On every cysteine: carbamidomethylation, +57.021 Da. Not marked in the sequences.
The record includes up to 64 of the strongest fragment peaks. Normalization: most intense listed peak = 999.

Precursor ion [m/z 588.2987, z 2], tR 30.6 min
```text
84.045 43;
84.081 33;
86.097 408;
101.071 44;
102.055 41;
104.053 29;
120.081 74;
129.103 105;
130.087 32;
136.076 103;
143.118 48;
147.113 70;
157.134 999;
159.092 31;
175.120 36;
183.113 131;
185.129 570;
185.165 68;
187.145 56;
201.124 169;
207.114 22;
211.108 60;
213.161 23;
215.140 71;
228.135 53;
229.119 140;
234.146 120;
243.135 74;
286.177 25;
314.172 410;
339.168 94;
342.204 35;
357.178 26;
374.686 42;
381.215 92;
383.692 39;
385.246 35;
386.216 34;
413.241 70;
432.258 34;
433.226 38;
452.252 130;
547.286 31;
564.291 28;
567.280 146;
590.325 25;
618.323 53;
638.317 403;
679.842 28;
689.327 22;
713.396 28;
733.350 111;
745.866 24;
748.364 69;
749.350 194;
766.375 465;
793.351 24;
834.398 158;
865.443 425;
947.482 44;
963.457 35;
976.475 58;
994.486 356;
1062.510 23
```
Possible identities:
- LDITDADAVSR, probability 99%
Modifications: none
Chemical formula: C48H82N14O20
Calculated monoisotopic mass: 1174.5830 Da
Precursor mass error: -0.1 ppm
Matched intensity: 17%
Precursor neutral mass: 1174.583 Da
Ion assignments: {"immonium L/I": 86.10, "y1+": 175.12, "a2+": 201.12, "b2-H2O+": 211.11, "b2+": 229.12, "b3+": 342.20, "y4+": 432.26, "y5+": 547.29, "y6+": 618.32, "y7+": 733.35, "y8+": 834.40, "y9+": 947.48, "y10+": 1062.51}

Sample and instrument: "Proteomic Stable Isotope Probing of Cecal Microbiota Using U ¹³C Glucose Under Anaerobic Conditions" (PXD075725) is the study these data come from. Conditions of this sample: organism: mouse cecal microbiota; treatment: 100% U-13C glucose labelling; medium: deoxygenated M9 medium with 0.3 g/L sodium thioglycolate; setting: anaerobic incubation. The digest was prepared with trypsin. Instrument: Orbitrap Fusion Lumos (fragmentation by HCD).